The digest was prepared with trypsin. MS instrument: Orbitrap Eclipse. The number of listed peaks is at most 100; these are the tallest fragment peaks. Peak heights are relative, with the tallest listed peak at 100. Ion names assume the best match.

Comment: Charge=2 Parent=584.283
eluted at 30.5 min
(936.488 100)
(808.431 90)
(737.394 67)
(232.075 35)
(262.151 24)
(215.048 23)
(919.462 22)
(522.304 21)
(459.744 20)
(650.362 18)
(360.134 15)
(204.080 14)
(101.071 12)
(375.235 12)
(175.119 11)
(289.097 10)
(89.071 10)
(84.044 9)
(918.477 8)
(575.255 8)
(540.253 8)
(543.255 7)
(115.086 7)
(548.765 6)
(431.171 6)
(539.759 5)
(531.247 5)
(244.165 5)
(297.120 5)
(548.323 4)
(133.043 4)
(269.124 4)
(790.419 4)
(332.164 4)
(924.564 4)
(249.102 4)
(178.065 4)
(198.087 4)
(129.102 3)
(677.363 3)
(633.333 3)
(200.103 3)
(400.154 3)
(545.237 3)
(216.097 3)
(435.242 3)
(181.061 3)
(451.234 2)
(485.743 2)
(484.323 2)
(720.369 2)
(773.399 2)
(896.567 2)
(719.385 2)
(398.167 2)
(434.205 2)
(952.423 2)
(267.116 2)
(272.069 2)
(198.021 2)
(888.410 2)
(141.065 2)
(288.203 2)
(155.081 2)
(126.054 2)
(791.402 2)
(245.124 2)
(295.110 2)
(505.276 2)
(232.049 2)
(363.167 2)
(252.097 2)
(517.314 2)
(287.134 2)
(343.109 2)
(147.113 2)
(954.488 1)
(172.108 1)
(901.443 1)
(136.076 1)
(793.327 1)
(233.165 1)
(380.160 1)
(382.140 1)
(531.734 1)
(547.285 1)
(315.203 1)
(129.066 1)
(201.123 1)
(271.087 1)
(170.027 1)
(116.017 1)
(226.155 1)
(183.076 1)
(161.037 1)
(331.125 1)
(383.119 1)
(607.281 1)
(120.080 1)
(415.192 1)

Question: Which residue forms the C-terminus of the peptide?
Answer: Arginine (R).

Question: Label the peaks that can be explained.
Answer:
ion	m/z
y8	936.488
y7	808.431
y6	737.394
b2	232.075
y2	262.151
y8-NH3	919.462
y4	522.304
y8-H2O++	459.744
y5	650.362
b3	360.134
a2	204.080
immonium Q	101.071
y3	375.235
y1	175.119
C(cam)Q internal	289.097
immonium Q-NH3	84.044
y8-H2O	918.477
y9-NH3++	540.253
y9++	548.765
b4	431.171
y9-H2O++	539.759
immonium C(cam)	133.043
QAS-H2O internal	269.124
y7-H2O	790.419
SQ-H2O internal	198.087
y5-NH3	633.333
QA internal	200.103
SQ internal	216.097
y6-NH3	720.369
y6-H2O	719.385
ASQF internal	434.205
b8-H2O	888.410
y7-NH3	791.402
y2-NH3	245.124
y4-NH3	505.276
SQF internal	363.167
QAS internal	287.134
b3-NH3	343.109
QA-CO internal	172.108
b7	793.327
IS internal	201.123
immonium F	120.080
QASQ internal	415.192

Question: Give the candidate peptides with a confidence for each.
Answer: AC(cam)QASQFISR
Conf.: 99%
Other contenders: none close

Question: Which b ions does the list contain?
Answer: b2, b3, b4 and b7.

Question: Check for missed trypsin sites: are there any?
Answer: No.

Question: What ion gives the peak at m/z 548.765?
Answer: The peak at m/z 548.765 is the ion y9++, which here means the last 9 residues (CQASQFISR), charge 2+.

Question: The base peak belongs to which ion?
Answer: The peak at m/z 936.488 is y8: the last 8 residues (QASQFISR), charge 1+.